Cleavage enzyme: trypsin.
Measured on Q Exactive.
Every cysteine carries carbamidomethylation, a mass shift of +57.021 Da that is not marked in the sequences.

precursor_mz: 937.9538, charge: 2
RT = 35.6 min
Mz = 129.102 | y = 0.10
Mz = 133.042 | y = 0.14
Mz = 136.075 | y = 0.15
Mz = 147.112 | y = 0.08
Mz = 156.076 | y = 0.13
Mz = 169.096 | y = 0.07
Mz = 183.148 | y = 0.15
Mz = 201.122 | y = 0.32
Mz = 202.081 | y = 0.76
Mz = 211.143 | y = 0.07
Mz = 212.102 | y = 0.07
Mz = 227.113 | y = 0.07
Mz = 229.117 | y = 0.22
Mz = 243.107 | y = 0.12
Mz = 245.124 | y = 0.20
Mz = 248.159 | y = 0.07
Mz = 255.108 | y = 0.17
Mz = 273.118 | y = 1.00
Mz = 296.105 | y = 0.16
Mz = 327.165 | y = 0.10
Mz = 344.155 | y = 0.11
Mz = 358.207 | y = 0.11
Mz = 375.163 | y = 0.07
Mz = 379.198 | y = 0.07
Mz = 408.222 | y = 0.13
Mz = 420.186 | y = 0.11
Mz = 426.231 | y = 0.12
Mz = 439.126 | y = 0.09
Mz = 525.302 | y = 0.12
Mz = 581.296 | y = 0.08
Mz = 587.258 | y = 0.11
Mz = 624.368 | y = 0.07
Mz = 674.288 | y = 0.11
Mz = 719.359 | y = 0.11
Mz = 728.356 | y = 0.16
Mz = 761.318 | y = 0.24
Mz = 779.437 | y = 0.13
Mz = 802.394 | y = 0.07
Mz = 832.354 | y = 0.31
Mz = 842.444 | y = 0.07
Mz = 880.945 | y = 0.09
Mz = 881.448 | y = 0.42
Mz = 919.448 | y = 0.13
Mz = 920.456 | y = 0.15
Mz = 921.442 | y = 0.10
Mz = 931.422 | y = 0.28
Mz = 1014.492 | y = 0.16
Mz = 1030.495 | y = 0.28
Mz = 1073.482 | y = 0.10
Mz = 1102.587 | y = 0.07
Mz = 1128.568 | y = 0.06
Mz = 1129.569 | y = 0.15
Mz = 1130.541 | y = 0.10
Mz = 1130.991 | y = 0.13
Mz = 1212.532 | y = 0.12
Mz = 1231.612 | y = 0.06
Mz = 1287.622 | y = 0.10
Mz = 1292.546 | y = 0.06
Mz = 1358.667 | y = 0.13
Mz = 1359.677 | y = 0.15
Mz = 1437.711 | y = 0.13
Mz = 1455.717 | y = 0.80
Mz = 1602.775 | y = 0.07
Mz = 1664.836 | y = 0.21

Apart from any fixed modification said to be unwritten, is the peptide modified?
No, nothing to report.

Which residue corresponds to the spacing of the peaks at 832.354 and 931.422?
The interval measures 99.068 and matches valine (V), residue mass 99.068.

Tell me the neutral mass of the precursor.
Neutral mass: 1873.893 Da; formula: (m/z − 1.00728) × 2.

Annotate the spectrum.
156.08 → y1
169.10 → int(PA)
201.12 → int(TV)
202.08 → b2
243.11 → y2
245.12 → a3
255.11 → b3-H2O
273.12 → b3
327.17 → int(PAGT)
344.16 → y3
375.16 → int(WTS)
420.19 → b4
426.23 → int(PAGTV)
525.30 → int(PAGTVV)
587.26 → y5
674.29 → y6
719.36 → y15-H2O++
728.36 → y15++
761.32 → y7
832.35 → y8
931.42 → y9
1030.50 → y10
1129.57 → y11
1287.62 → y13
1358.67 → y14
1359.68 → y14 M+1
1437.71 → y15-H2O
1455.72 → y15
1602.78 → y16

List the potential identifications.
NSAFPAGTVVVASSGWTSH, very high

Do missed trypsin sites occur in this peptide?
None were missed.

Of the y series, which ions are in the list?
y1, y2, y3, y5, y6, y7, y8, y9, y10, y11, y13, y14, y15 and y16.

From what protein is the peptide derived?
Prostaglandin reductase 1 (PTGR1, A0A8C0MR59), residues 76 to 94; it is shared, with other genes numbering 1.